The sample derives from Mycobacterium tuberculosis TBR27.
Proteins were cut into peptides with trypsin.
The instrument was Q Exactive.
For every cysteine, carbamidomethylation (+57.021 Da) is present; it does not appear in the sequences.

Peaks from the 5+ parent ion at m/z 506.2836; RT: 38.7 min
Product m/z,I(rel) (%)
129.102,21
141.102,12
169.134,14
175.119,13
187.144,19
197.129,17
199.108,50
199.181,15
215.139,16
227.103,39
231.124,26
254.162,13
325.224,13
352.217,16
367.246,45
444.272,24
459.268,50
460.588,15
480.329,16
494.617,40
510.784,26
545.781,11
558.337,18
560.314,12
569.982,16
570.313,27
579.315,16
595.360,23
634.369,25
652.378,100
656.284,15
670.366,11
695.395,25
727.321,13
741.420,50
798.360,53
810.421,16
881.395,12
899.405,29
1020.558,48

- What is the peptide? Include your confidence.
  RPLIDGPAPEPVKHPIDHVGVQR
Confidence: 99%

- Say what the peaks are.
  169.134 → internal PV-CO
175.119 → y(1)
197.129 → internal PV
199.108 → internal PE-CO
227.103 → internal PE
254.162 → b(2)
325.224 → internal PVK
367.246 → b(3)
459.268 → y(4)
480.329 → b(4)
494.617 → y(13) 3+
510.784 → y(9) 2+
558.337 → y(5)
569.982 → y(15) 3+
570.313 → y(10)-H2O 2+
579.315 → y(10) 2+
595.360 → b(5)
634.369 → b(6)-H2O
652.378 → b(6)
695.395 → y(6)
741.420 → y(13) 2+
810.421 → y(7)
1020.558 → y(9)

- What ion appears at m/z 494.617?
  Ion y(13) 3+ is the peak at m/z 494.617: the last 13 residues (PVKHPIDHVGVQR), charge 3+.

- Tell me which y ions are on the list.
  y1, y4, y5, y6, y7, y9, y10, y13 and y15.

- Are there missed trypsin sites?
  Yes; the enzyme missed 1, after K13.

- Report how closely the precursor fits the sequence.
  The theoretical m/z is 506.2837, which gives an error of -0.1 ppm.